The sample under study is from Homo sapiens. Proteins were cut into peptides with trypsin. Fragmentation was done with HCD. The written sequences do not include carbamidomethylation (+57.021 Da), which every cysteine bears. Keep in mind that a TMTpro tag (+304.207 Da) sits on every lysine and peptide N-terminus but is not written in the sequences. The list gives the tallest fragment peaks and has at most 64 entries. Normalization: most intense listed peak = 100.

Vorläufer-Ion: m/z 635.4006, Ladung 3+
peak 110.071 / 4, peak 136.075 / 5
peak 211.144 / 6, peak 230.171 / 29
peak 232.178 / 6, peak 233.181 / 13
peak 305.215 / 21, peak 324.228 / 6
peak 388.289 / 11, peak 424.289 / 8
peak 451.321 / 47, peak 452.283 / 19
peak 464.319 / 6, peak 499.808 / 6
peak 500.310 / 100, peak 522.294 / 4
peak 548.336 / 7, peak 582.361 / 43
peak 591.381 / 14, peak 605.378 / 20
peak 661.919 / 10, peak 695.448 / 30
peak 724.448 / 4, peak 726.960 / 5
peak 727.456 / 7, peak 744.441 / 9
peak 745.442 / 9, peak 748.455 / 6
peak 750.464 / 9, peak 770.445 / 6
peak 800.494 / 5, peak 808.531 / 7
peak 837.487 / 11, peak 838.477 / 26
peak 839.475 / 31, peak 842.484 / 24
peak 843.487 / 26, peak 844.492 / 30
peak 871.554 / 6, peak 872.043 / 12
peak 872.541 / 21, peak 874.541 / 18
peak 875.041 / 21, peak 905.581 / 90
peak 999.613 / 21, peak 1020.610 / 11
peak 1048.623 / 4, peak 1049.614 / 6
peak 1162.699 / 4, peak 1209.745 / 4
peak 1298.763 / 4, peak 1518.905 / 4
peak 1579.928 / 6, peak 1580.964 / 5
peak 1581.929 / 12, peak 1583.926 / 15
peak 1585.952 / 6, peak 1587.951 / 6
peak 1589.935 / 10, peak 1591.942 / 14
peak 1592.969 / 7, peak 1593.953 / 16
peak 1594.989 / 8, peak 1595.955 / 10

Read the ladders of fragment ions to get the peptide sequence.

With m/z 635.4006 and charge 3+, the precursor has a neutral mass of 1903.180 Da.

y series | from C-terminus | start H2O + H+ (19.018):
y1 451.321: +432.303 = K(+304.21)
y2 582.361: +131.040 = M
y3 695.448: +113.087 = L/I
y4 808.531: +113.083 = L/I
y5 905.581: +97.050 = P
y6 1020.610: +115.029 = D
Remainder from the last y ion to MH+: 883.58 = a gap that fits F + K(+304.21), after taking off the terminal +304.21 (order open)

The b series goes from the N-terminus, and its starting value is a proton (1.007):
b1 452.283: +451.276 = F with the terminal +304.21
b3 999.613: +547.330 = a gap that fits D + K(+304.21) (order open)
b5 1209.745: +210.132 = a gap that fits L/I + P (order open)
Interval from the last b ion to the full peptide (MH+ less H2O): 676.43 = a stretch of undetermined residues

From b 452.283, y 1020.610 and the neutral mass: 432.30 = K(+304.21)

So the match is FKDPLLMK, and its mass works out to 1903.179 Da. These steps cannot tell L from I.

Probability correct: 99%
Identified fragments:
500.310	b3^2+
905.581	y5
451.321	y1
582.361	y2
695.448	y3
999.613	b3
305.215	tag ion
605.378	b5^2+
452.283	b1
1020.610	y6
661.919	b6^2+
424.289	a1
727.456	y7^2+ isotope
808.531	y4
548.336	KD internal
211.144	PL internal
324.228	PLL internal
726.960	y7^2+
1209.745	b5